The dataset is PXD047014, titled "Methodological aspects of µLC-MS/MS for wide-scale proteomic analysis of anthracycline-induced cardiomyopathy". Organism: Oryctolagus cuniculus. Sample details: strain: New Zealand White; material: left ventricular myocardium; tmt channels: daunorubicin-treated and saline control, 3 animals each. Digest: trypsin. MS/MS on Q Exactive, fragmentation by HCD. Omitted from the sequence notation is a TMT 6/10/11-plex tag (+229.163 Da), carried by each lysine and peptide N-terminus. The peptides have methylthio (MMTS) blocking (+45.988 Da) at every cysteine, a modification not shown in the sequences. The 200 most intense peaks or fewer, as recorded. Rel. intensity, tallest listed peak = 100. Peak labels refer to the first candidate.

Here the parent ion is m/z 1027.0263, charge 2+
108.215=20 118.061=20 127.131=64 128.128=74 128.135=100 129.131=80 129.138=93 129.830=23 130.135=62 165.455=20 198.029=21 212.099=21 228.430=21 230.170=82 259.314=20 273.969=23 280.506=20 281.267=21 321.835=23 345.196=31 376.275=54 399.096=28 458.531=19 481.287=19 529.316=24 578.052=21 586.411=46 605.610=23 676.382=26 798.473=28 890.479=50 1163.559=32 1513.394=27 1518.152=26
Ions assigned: 376.275 [y1 +K]; 586.411 [y3 +PL]; 1163.559 [y8]; 345.196 [b1 +D]; 529.316 [b3 +LA]; 676.382 [b4 +F]; 890.479 [b6 +VD]; 230.170 [intact tag]; 127.131 [tag reporter]; 128.128 [tag reporter]; 128.135 [tag reporter]; 129.131 [tag reporter]; 129.138 [tag reporter]; 130.135 [tag reporter]
Sequences that fit: {"DLAFVDPDDCTPLK": "90%"}
Mods: only the fixed ones
Chemical formula: C85[13C]8H147N17[15N]2O28S2
Error: +3.3 ppm
Share of listed intensity explained: 65%
Cleavages seen: 6 of 13
Precursor neutral mass: 2052.038 Da
Residues whose order the peaks leave open: L2-A3, V5-D6, P7-T11, P12-L13